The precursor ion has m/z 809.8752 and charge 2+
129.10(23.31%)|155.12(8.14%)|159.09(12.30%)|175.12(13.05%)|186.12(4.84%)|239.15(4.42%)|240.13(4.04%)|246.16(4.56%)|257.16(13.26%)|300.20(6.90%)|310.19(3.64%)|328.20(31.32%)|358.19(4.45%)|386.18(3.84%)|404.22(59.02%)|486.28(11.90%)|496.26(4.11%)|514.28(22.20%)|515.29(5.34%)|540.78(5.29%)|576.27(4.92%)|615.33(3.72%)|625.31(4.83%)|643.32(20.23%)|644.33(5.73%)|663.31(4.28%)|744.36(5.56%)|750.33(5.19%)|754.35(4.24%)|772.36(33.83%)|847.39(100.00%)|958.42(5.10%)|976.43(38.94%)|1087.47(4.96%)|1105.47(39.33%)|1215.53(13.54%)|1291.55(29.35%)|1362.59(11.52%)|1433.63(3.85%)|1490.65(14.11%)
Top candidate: KGAAWEEPSSGN[+0.9840]GTAR
Probability: 99%
Other candidates: none in contention
Calculated monoisotopic mass: 1617.7383 Da | Mass error: -1.5 ppm | Bonds covered: 13 of 15 | Taxon: Mus musculus | Precursor neutral mass: 1617.736 Da
Peak labels:
159.09	immonium W
175.12	y1+
186.12	b2+
239.15	b3-H2O+
240.13	b3-NH3+
246.16	y2+
257.16	b3+
300.20	a4+
310.19	b4-H2O+
328.20	b4+
404.22	y4+
486.28	a5+
496.26	b5-H2O+
514.28	b5+
576.27	y6+
615.33	a6+
625.31	b6-H2O+
643.32	b6+
663.31	y7+
744.36	a7+
750.33	y8+
754.35	b7-H2O+
772.36	b7+
847.39	y9+
958.42	y10-H2O+
976.43	y10+
1087.47	y11-H2O+
1105.47	y11+
1215.53	b12+
1291.55	y12+
1362.59	y13+
1433.63	y14+
1490.65	y15+

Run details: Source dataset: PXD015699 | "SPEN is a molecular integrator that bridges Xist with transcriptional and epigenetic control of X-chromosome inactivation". The sample material stems from Mus musculus. Recorded for this sample: material: nuclear extract; extract: GFP-trap immunoprecipitate. The sample was digested using trypsin. Mass spectrometer: Q Exactive HF-X. Fragmentation method: HCD.